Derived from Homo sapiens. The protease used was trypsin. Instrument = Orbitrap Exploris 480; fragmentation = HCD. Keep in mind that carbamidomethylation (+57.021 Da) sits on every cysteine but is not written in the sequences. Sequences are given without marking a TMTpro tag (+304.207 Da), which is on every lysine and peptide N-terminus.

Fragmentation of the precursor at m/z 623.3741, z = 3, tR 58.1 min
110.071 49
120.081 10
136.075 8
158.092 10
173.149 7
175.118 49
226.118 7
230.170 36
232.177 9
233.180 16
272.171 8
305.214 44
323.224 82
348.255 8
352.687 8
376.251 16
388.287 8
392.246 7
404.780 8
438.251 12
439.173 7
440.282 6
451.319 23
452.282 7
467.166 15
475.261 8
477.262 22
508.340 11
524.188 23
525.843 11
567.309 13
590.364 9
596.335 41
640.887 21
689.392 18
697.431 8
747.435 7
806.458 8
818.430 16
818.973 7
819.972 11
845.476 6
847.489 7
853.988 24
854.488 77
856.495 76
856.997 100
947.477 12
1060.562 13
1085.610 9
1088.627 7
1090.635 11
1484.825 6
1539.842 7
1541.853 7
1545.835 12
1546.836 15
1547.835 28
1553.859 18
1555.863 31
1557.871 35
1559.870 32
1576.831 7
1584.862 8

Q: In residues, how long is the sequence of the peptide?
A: 11 residues.

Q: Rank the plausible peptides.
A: AKLEETITQAR
Probability: 99%

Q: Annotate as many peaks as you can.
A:
175.118  y1
475.261  y4
689.392  y6
818.430  y7
947.477  y8
1060.562  y9
376.251  b1
404.780  b2^2
525.843  b4^2
590.364  b5^2
640.887  b6^2
697.431  b7^2
158.092  y1-17
348.255  a1
305.214  whole tag

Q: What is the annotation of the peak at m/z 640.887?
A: The annotation at m/z 640.887 is b6^2, which stands for the first 6 residues (AKLEET), charge 2+.